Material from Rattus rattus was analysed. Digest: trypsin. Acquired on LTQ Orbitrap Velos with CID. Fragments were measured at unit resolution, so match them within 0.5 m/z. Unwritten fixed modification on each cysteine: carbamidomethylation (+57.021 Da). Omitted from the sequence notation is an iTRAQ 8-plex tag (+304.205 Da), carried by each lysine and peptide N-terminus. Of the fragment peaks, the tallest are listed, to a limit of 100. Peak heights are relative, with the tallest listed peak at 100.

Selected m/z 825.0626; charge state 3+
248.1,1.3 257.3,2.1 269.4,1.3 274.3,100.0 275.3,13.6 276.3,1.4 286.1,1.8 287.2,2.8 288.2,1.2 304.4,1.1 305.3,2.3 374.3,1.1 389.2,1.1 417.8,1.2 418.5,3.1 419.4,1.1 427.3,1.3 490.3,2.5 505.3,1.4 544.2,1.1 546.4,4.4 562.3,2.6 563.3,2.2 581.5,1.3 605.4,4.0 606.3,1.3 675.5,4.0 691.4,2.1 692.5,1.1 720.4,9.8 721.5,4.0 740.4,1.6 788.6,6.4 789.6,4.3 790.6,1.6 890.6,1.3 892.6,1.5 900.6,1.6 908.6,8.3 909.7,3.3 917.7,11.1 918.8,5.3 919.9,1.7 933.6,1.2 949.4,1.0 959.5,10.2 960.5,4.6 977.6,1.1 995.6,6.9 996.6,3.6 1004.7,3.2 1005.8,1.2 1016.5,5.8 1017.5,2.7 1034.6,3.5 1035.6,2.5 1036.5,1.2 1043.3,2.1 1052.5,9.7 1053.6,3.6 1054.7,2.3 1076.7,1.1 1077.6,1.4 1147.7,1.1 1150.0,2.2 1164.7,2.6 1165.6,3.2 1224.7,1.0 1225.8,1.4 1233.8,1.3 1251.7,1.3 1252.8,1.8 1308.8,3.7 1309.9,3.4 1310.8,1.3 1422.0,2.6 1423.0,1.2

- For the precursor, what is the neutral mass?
  2472.166 Da, which is the difference m/z − 1.00728 multiplied by 3.

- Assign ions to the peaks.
  274.3 → y2
490.3 → y4
605.4 → y5
720.4 → y6
908.6 → y8
995.6 → y9
1052.5 → y10
1165.6 → y11
418.5 → b1
546.4 → b2
675.5 → b3
788.6 → b4
917.7 → b5
1004.7 → b6
1164.7 → b7
1308.8 → b9
1422.0 → b10
257.3 → y2-NH3
419.4 → b1 isotope
606.3 → y5 isotope
721.5 → y6 isotope
909.7 → y8 isotope
918.8 → b5 isotope
996.6 → y9 isotope
1005.8 → b6 isotope
1053.6 → y10 isotope
1309.9 → b9 isotope
1423.0 → b10 isotope

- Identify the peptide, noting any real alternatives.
  LQELESCSGLGSTSDDTDVR
Estimated probability: 99%